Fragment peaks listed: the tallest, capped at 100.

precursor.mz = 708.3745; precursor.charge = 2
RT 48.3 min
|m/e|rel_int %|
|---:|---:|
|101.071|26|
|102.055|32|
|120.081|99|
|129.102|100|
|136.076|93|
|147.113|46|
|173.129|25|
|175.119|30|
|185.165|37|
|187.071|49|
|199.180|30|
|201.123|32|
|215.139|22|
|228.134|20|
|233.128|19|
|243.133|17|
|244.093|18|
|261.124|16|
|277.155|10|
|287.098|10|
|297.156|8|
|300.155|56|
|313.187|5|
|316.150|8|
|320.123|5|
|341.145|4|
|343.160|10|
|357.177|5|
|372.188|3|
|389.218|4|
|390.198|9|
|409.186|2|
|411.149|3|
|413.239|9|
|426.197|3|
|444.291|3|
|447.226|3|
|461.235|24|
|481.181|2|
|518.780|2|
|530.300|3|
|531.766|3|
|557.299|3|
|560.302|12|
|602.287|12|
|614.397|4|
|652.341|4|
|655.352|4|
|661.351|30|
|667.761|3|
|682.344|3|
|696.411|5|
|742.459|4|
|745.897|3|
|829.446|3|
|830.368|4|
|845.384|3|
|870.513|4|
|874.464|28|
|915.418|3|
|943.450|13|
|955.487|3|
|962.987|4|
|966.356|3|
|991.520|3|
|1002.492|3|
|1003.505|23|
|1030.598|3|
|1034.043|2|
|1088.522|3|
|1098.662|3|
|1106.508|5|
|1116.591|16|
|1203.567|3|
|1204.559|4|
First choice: N[Deamidated]ALLENVTVAADGK
Confidence in the match: near certain, 98%
Other contenders: none close
Modifications: deamidation on N1 | Theoretical neutral mass: 1414.7304 Da | Precursor mass error: +2.9 ppm | Share of listed intensity explained: 42% | Bond coverage: 9 of 13 | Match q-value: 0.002
Annotation: 147.113: y1 | 390.198: y4 | 461.235: y5 | 560.302: y6 | 661.351: y7 | 874.464: y9 | 1003.505: y10 | 1116.591: y11 | 187.071: b2 | 300.155: b3 | 413.239: b4 | 129.102: y1-18 | 372.188: y4-18 | 244.093: int ADG | 343.160: int ENV | 357.177: int LEN | 102.055: imm(E)

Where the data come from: Digested with trypsin. Mass spectrometer: Q Exactive HF.